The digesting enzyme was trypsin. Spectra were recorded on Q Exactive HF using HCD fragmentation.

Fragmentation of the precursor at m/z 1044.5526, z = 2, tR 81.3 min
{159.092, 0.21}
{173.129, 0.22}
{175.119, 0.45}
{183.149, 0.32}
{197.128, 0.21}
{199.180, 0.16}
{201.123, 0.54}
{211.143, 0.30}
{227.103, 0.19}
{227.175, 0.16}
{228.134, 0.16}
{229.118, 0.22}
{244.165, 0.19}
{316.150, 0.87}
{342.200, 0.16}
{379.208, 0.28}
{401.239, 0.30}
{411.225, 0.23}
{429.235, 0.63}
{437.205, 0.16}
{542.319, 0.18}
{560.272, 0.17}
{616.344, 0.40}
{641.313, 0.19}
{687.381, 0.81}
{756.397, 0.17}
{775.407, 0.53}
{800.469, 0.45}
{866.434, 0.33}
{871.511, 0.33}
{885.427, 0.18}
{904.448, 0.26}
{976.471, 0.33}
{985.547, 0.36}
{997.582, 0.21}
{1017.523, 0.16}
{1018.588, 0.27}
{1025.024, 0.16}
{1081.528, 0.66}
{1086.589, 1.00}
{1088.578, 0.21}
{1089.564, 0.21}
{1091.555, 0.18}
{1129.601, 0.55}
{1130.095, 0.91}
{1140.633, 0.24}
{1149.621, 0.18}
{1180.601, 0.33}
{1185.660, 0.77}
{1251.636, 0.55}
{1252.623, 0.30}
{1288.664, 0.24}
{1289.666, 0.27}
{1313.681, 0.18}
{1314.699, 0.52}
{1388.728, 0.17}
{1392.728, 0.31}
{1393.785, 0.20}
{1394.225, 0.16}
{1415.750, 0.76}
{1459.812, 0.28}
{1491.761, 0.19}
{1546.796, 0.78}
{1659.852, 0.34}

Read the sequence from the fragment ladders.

Given a precursor m/z of 1044.5526 and a charge of 2+, the neutral mass equals 2087.091 Da.

y-ion series, C-terminus onward, starting at 19.018 (water plus a proton):
y1 175.119: +156.101 = R
y? 616.344: +441.225 = a gap, left open
y? 687.381: +71.037 = A
y? 800.469: +113.088 = L/I
y? 871.511: +71.042 = A
y? 985.547: +114.036 = N
y? 1086.589: +101.042 = T
y? 1185.660: +99.071 = V
y? 1314.699: +129.039 = E
y? 1415.750: +101.051 = T
y? 1546.796: +131.046 = M
Final y -> MH+: 541.30 = a gap, left open

b series (read from the N-terminus; start 1.007, a proton):
b2 201.123: +200.116 = a gap (could be L/I + S, or T + V, in either order)
b3 316.150: +115.027 = D
b4 429.235: +113.085 = L/I
b5 542.319: +113.084 = L/I
b? 1288.664: +746.345 = a gap, left open

Partial sequence: [200.116 Da]DLLMTEVTNALA[441.225 Da]R. L stands for leucine or isoleucine, which have the same mass.

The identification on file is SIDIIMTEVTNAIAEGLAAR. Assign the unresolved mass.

SI weighs 200.116, for the gap of 200.116.
EGLAA weighs 441.222, for the gap of 441.225.
Peptide mass: 2087.093 Da (calculated).

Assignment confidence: firm
Assignments: 173.129 = a2 | 175.119 = y1 | 199.180 = II-CO internal | 201.123 = b2 | 227.175 = II internal | 229.118 = ID internal | 316.150 = b3 | 401.239 = a4 | 411.225 = b4-H2O | 429.235 = b4 | 542.319 = b5 | 616.344 = y6 | 687.381 = y7 | 756.397 = b7-H2O | 800.469 = y8 | 871.511 = y9 | 885.427 = b8-H2O | 985.547 = y10 | 1086.589 = y11 | 1185.660 = y12 | 1288.664 = b12 | 1289.666 = b12 M+1 | 1314.699 = y13 | 1415.750 = y14 | 1546.796 = y15 | 1659.852 = y16